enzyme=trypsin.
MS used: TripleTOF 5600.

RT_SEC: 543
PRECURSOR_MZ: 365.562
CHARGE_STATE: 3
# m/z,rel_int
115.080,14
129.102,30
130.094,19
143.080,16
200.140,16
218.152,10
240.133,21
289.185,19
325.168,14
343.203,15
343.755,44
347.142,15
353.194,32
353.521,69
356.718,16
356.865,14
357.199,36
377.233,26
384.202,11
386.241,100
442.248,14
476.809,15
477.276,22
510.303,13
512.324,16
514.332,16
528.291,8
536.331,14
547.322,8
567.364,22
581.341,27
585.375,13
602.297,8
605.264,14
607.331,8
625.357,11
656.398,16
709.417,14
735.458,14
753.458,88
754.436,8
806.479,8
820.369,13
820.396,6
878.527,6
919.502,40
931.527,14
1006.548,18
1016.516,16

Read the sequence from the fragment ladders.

Charge 3+ and m/z 365.562 put the neutral mass of the precursor at 1093.664 Da.

y series from the C-terminal end, starting value H2O + H+ (19.018):
y2 218.152: +199.134 = a gap that could be A + K
y3 289.185: +71.033 = A
y4 386.241: +97.056 = P
y5 514.332: +128.091 = K
y6 585.375: +71.043 = A
y7 656.398: +71.023 = A
y8 753.458: +97.060 = P
From the final y ion to the whole peptide (MH+): 341.21 = unidentified residues

Starting from a proton (1.007), the b series reads from the N-terminus:
b2 143.080: +142.073 = a gap consistent with A + A
b(n) 510.303: +367.223 = unidentified residues
b(n) 581.341: +71.038 = A
b(n) 806.479: +225.138 = a gap that could be K + P
What remains between the final b ion and the whole peptide (MH+, less water)? 270.18 = unidentified residues

Between the cleavages of b 143.080 and y 753.458, by the precursor mass: 199.14 = a gap that could be A + K

The steps fix (142.073 Da)(199.14 Da)PAAKPA(199.134 Da), where a mass stands for residues that they leave open.

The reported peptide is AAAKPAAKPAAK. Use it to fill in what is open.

- AA: calculated 142.074, observed 142.073
- AK: calculated 199.132, observed 199.14
- AK: calculated 199.132, observed 199.134
Its calculated mass is 1093.661 Da, and the precursor gives 1093.664.

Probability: 98%
Peak labels: 218.152 is y2 | 289.185 is y3 | 386.241 is y4 | 514.332 is y5 | 585.375 is y6 | 656.398 is y7 | 753.458 is y8 | 377.233 is y8++ | 476.809 is y10++ | 512.324 is y11++ | 143.080 is b2 | 510.303 is b6 | 581.341 is b7 | 806.479 is b9 | 129.102 is y1-H2O | 200.140 is y2-H2O | 931.527 is b11-NH3 | 240.133 is int PAA